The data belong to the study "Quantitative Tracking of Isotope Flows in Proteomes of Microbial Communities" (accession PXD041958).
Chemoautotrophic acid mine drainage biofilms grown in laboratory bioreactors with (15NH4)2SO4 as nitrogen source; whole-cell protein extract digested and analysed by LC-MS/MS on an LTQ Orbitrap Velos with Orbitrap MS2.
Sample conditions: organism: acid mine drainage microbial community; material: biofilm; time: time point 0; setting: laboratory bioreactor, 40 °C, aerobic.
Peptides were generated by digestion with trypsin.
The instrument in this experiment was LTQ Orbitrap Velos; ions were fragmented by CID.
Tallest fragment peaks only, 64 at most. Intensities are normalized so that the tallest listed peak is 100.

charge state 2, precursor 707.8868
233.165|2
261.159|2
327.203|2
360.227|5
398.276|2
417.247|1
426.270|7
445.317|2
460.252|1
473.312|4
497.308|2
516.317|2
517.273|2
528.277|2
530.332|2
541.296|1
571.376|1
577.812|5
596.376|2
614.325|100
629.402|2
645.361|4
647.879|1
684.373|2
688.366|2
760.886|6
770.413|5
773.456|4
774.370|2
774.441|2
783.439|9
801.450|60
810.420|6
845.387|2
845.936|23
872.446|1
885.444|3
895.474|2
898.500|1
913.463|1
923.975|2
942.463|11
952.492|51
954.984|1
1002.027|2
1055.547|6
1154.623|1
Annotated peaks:
460.252,y4
517.273,y5
614.325,y6
770.413,y8
885.444,y9
942.463,y10
1055.547,y11
528.277,y11++
1154.623,y12
577.812,y12++
261.159,b2
360.227,b3
473.312,b4
530.332,b5
645.361,b6
801.450,b8
898.500,b9
684.373,b7-H2O
783.439,b8-H2O
233.165,a2
445.317,a4
773.456,a8
First choice: FLVIGDGVPGPTSR (confidence 99%)
Modifications: none
Chemical formula: C64H103N17O19
Calculated mass: 1413.7616 Da
Matched intensity: 64%
Backbone bonds with an ion: 8 of 13
Observed mass: 1413.759 Da
Residues the ladder does not order: F1-L2, G7-V8, P11-R14